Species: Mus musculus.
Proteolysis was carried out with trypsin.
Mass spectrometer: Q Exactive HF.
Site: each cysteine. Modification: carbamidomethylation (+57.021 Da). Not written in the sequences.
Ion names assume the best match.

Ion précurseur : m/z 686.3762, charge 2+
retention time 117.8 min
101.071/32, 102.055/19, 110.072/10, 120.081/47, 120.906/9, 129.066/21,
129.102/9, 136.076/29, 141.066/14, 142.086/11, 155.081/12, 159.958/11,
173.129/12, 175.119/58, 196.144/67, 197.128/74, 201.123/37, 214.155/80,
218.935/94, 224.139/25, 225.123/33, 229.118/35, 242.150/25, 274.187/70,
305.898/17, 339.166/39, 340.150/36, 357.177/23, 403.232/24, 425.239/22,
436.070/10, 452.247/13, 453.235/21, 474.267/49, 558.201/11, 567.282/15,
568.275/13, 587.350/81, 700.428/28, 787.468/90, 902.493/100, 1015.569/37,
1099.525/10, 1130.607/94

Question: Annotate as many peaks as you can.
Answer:
y1 +R: 175.119
y2 +V: 274.187
y3 +E: 403.232
y4 +A: 474.267
y5 +L: 587.350
y6 +I: 700.428
y7 +S: 787.468
y8 +D: 902.493
y9 +L: 1015.569
y10 +D: 1130.607
b2 +QL: 242.150
b3 +D: 357.177
b2-H2O: 224.139
b2-NH3: 225.123
b3-H2O: 339.166
b3-NH3: 340.150
b4-H2O: 452.247
b4-NH3: 453.235
b5-H2O: 567.282
a1: 101.071
a2: 214.155
int SI-CO: 173.129
int SI: 201.123
int LD: 229.118
immonium E: 102.055

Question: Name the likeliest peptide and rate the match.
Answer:
#1 QLDLDSILAEVR (0.99)